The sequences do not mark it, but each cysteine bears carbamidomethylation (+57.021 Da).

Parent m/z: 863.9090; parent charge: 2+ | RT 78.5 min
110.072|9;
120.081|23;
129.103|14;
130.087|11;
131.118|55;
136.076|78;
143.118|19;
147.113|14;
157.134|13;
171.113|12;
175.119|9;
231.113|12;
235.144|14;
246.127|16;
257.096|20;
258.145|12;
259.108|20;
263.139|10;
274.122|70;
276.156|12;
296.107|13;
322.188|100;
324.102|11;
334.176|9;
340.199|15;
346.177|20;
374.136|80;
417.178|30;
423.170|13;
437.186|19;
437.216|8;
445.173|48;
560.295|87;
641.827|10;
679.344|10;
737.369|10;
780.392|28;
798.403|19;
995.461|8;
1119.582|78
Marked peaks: 120.081: imm(F); 136.076: imm(Y); 175.119: y1; 231.113: a2; 259.108: b2; 322.188: y2; 340.199: internal PK(gg); 374.136: b3; 417.178: a4; 437.216: y3; 445.173: b4; 560.295: y8 2+; 641.827: y9 2+; 679.344: y5; 780.392: y6; 798.403: internal PK(gg)TLED; 1119.582: y8
Assignment: (pyro)-QFDAYPK(gg)TLEDFR
Confidence: 99%
Other possibilities: nothing close
Mods: cyclisation to pyroglutamate on the N-terminus and a diglycine remnant of ubiquitin on K7
Chemical formula: C79H111N19O25
Theoretical neutral mass: 1725.7998 Da
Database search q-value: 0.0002
From protein: Endoplasmic reticulum-Golgi intermediate compartment protein 3 (ERGIC3, Q9Y282)
Species: Homo sapiens

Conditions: The sample was obtained from Homo sapiens. Recorded for this sample: strain: U2OS; material: cells; treatment: MG132 (proteasome inhibitor); dose: 10 µM; time: 4 h; medium: DMEM with 10% fetal bovine serum; extract: diGly (K-ε-GG) antibody enrichment; fraction: pool P1. The sample was digested using trypsin. Precursors were fragmented using HCD; instrument: Q Exactive.